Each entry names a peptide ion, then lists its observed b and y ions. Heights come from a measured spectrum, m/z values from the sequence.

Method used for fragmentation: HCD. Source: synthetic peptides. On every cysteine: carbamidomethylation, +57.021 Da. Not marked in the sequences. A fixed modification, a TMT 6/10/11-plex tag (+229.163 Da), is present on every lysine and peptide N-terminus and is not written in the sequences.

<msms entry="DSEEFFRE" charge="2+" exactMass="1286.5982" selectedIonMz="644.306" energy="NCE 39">
<mzs>690.314 561.272 345.197 837.383 943.416 598.298 432.229 570.780 727.341 304.162 451.230 984.451 148.060 856.384</mzs>
<intensities>1000 480 450 410 330 320 170 130 130 110 90 90 80 30</intensities>
<ann>"b4+" "b3+" "b1+" "b5+" "y7+" "y4+" "b2+" "b7++" "y5+" "y2+" "y3+" "b6+" "y1+" "y6+"</ann>
</msms>

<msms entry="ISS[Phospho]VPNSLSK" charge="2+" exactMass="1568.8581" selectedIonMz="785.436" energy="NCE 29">
<mzs>874.520 343.254 376.276 973.588 430.286 463.308 663.424 777.467 576.392 437.763 1140.586 1227.618 696.353</mzs>
<intensities>1000 490 300 240 230 230 100 100 70 40 30 30 20</intensities>
<ann>"y6+" "b1+" "y1+" "y7+" "b2+" "y2+" "y4+" "y5+" "y3+" "y6++" "y8+" "y9+" "b4+"</ann>
</msms>

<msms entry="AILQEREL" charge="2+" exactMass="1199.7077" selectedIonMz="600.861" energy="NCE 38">
<mzs>527.375 414.291 301.207 655.434 470.793 417.246 787.431 784.477 900.515 535.314 674.347 132.102 546.288</mzs>
<intensities>1000 900 860 760 550 540 460 450 380 290 230 130 110</intensities>
<ann>"b3+" "b2+" "b1+" "b4+" "b6++" "y3+" "y6+" "b5+" "y7+" "b7++" "y5+" "y1+" "y4+"</ann>
</msms>

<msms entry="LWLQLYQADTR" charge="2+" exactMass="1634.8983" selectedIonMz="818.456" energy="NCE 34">
<mzs>276.167 343.254 529.334 770.476 175.119 642.418 883.560 994.495 1107.579 1293.659 1360.746 391.194 753.353 866.437 1046.624 462.231 590.289 1174.682</mzs>
<intensities>1000 260 100 80 70 60 50 30 30 30 30 20 20 20 20 10 10 10</intensities>
<ann>"y2+" "b1+" "b2+" "b4+" "y1+" "b3+" "b5+" "y8+" "y9+" "y10+" "b9+" "y3+" "y6+" "y7+" "b6+" "y4+" "y5+" "b7+"</ann>
</msms>

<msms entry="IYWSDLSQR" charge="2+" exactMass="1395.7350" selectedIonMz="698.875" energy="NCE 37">
<mzs>503.294 894.456 343.254 1054.495 175.119 506.318 891.432 692.397 705.353 1007.540 779.429 390.210 1094.572 303.178 618.321</mzs>
<intensities>1000 850 560 460 440 390 200 140 140 120 100 90 90 60 60</intensities>
<ann>"y4+" "b5+" "b1+" "y8+" "y1+" "b2+" "y7+" "b3+" "y6+" "b6+" "b4+" "y3+" "b7+" "y2+" "y5+"</ann>
</msms>

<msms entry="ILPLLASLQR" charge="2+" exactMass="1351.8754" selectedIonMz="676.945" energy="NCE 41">
<mzs>343.254 897.552 456.338 666.475 175.119 1010.636 779.559 937.628 574.331 850.596 687.415 503.294 303.178 800.499 553.391 416.262 1050.712</mzs>
<intensities>1000 820 650 480 430 430 180 130 120 120 110 80 70 70 50 40 20</intensities>
<ann>"b1+" "y8+" "b2+" "b4+" "y1+" "y9+" "b5+" "b7+" "y5+" "b6+" "y6+" "y4+" "y2+" "y7+" "b3+" "y3+" "b8+"</ann>
</msms>

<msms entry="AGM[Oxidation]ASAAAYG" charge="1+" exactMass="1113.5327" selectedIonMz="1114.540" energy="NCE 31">
<mzs>805.408 876.445 734.370 301.207 663.333 505.264 1039.508 358.229 576.301 239.103</mzs>
<intensities>1000 930 721 558 558 395 372 349 326 23</intensities>
<ann>"b7+" "b8+" "b6+" "b1+" "b5+" "b3+" "b9+" "b2+" "b4+" "y2+"</ann>
</msms>